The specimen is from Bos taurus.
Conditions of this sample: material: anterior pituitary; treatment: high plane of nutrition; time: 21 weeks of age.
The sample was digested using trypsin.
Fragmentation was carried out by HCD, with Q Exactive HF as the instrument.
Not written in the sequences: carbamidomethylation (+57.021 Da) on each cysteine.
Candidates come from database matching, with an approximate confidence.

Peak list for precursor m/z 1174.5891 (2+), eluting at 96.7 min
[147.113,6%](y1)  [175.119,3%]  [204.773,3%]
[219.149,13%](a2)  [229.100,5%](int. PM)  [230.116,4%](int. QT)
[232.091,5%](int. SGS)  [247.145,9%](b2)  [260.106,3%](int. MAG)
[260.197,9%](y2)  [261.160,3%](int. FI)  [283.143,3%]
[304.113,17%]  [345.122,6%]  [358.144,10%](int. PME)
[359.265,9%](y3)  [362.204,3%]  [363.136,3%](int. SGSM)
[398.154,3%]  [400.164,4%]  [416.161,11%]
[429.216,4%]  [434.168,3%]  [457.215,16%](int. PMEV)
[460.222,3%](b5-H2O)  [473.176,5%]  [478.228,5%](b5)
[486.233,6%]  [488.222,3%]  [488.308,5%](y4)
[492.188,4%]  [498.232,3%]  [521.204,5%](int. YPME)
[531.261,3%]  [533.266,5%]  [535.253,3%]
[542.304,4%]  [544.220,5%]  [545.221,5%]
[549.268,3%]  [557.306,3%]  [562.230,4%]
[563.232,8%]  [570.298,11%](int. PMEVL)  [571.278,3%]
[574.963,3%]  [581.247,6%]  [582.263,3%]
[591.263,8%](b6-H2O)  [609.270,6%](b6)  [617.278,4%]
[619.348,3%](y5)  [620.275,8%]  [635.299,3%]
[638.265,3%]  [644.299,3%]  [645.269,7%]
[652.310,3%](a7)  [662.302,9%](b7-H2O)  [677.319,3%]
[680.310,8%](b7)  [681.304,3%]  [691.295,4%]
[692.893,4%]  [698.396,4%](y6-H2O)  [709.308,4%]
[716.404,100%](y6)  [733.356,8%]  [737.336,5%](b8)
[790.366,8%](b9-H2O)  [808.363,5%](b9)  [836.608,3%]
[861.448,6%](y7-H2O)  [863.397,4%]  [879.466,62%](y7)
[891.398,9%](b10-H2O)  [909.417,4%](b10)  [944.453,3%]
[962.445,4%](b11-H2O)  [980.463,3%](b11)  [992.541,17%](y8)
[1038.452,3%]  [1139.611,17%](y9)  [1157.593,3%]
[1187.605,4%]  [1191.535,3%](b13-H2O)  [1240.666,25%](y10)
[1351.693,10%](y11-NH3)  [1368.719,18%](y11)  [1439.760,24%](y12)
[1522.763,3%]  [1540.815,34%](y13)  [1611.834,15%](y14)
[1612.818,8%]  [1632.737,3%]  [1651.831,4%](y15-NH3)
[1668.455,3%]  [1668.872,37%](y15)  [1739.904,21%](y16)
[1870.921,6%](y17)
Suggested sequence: FVSGSMAGATAQTFIYPMEVLK
Match probability: 0.99
Also possible: none in contention
Mods: none
Elemental formula: C107H166N24O31S2
Error: +1.9 ppm
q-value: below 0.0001
Species: Bos taurus
Observed mass: 2347.164 Da